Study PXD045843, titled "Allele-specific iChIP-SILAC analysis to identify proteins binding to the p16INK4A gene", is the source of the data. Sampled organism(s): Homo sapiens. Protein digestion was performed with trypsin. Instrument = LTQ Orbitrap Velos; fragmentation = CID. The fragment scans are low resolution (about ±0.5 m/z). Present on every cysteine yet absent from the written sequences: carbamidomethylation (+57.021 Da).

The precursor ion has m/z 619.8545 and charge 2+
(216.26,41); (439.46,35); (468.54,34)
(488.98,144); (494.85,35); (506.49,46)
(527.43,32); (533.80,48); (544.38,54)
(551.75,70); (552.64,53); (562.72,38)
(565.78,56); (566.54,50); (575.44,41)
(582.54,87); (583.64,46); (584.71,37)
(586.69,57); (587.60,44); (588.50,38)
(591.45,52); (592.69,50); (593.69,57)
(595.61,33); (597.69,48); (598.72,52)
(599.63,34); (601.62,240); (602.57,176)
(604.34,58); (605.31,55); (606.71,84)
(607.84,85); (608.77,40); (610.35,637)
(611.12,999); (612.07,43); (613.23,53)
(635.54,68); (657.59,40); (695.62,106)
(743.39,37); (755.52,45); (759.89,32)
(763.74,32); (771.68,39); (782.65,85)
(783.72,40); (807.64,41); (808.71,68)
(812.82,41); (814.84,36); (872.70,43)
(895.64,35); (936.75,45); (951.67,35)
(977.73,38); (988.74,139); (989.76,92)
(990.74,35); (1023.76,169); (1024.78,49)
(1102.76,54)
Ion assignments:
468.54,y4
582.54,y5
695.62,y6
808.71,y7
936.75,y8
1023.76,y9
216.26,b2
544.38,b5
657.59,b6
771.68,b7
872.70,b8
527.43,b5-NH3
611.12,precursor-H2O 2+
1024.78,y9 M+1
ID: SQSQLLNTLTK[Label:13C(6)]
ID confidence: very strong, 99%
Competing matches: none close
Modified residues: a heavy SILAC label on K11 | Theoretical neutral mass: 1237.6973 Da | Mass error: -2.3 ppm | Explained intensity: 34% | Bonds covered: 7 of 10 | Protein: U3 small nucleolar RNA-associated protein 25 homolog (UTP25, Q68CQ4) | Residues: 8-18 | Neutral mass: 1237.694 Da